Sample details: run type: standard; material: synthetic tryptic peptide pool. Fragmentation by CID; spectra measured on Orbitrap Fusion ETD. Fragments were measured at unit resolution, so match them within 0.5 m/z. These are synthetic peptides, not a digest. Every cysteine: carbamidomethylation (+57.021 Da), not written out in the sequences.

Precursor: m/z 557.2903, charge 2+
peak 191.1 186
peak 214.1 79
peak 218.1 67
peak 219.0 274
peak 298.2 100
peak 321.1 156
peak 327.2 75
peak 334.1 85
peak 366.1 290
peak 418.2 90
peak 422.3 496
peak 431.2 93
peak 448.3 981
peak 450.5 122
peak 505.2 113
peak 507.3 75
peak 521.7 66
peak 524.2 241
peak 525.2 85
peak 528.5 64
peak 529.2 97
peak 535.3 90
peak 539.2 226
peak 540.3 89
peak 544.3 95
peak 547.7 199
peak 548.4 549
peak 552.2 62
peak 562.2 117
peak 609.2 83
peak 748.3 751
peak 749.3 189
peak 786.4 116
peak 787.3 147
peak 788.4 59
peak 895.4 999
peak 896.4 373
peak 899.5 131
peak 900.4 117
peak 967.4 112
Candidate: AFFWGSSLAK
Match confidence: 0.99
Modifications: none
Chemical formula: C55H76N12O13
Bonds covered: 8 of 9
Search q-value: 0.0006
Measured neutral mass: 1112.566 Da
Annotation: 191.1 is a(2); 218.1 is y(2); 219.0 is b(2); 366.1 is b(3); 418.2 is y(4); 448.3 is y(8) 2+; 505.2 is y(5); 521.7 is y(9) 2+; 524.2 is a(4); 544.3 is y(6)-H2O; 548.4 is precursor-H2O 2+; 552.2 is b(4); 562.2 is y(6); 609.2 is b(5); 748.3 is y(7); 749.3 is y(7) M+1; 895.4 is y(8); 967.4 is b(9)